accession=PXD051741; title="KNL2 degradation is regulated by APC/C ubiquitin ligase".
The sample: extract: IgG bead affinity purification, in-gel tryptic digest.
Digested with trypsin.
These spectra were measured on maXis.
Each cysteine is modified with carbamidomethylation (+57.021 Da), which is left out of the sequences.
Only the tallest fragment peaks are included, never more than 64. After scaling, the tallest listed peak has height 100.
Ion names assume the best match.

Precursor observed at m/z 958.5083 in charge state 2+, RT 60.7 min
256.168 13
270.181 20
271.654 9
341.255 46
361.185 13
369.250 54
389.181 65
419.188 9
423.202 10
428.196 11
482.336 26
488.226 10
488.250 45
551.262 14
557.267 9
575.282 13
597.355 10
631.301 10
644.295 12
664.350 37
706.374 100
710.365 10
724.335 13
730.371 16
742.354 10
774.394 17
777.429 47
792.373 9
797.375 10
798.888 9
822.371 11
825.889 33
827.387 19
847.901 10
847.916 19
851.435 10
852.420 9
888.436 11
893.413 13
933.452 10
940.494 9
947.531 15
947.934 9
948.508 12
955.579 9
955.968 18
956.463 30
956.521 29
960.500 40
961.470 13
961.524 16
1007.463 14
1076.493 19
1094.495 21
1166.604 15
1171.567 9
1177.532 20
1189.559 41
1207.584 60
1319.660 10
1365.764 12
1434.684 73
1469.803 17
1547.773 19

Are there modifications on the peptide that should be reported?
Yes. To be listed: deamidation on N6 and oxidation on M17.

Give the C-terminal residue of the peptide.
R = arginine.

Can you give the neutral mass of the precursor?
First m/z − 1.00728, then × 2: 1915.002 Da.

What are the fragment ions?
* 1434.684 = y13
* 369.250 = b4
* 777.429 = y6
* 341.255 = a4
* 664.350 = y5
* 482.336 = b5
* 270.181 = b3
* 1547.773 = y14
* 774.394 = y14^2
* 947.531 = y8
* 551.262 = y4
* 1365.764 = b14
* 597.355 = b6
* 1319.660 = y12
* 423.202 = y3
* 852.420 = y16^2

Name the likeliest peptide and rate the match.
VIGVLN[+0.9840]GDEAAVILQTM[+15.9949]R
Est. probability: 99%
Next best: nothing close

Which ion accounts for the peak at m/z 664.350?
mz=664.350; ion=y5; description=the last 5 residues (LQTMR), charge 1+

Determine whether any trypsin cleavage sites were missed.
Missed cleavages: none.